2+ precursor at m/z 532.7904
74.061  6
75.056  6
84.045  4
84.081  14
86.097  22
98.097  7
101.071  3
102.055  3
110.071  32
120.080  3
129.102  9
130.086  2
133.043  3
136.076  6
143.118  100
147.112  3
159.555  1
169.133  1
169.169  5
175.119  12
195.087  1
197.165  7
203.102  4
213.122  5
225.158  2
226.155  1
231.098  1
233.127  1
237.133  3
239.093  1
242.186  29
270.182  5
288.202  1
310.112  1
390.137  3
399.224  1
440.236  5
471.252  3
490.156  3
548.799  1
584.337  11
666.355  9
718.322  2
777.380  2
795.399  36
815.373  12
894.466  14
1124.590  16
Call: [Carbamidomethyl]-IVESYQIR
Probability: 0.90
Runners-up: -
PTMs: carbamidomethylation on the N-terminus | Theoretical neutral mass: 1063.5662 Da | Mass error: +0.0 ppm | Bond coverage: 5 of 7 | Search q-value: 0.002 | Taxon: Homo sapiens | Measured neutral mass: 1063.566 Da | Residues whose order the peaks leave open: S4-Q6
Interpreted peaks: 84.045 [imm E-H2O]; 86.097 [imm L/I]; 101.071 [imm Q]; 102.055 [imm E]; 136.076 [imm Y]; 143.118 [a1]; 175.119 [y1]; 242.186 [a2]; 270.182 [b2]; 288.202 [y2]; 399.224 [b3]; 666.355 [y5]; 777.380 [b6]; 795.399 [y6]; 894.466 [y7]

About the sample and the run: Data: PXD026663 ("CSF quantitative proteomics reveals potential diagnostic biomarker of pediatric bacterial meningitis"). Sample species: Homo sapiens. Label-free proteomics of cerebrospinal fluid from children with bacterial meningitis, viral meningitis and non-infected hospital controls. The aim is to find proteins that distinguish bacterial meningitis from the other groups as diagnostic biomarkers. Proteins were subjected to digestion with trypsin. These spectra were measured on Q Exactive. The software merged each recognised isotope cluster into one peak at charge 1.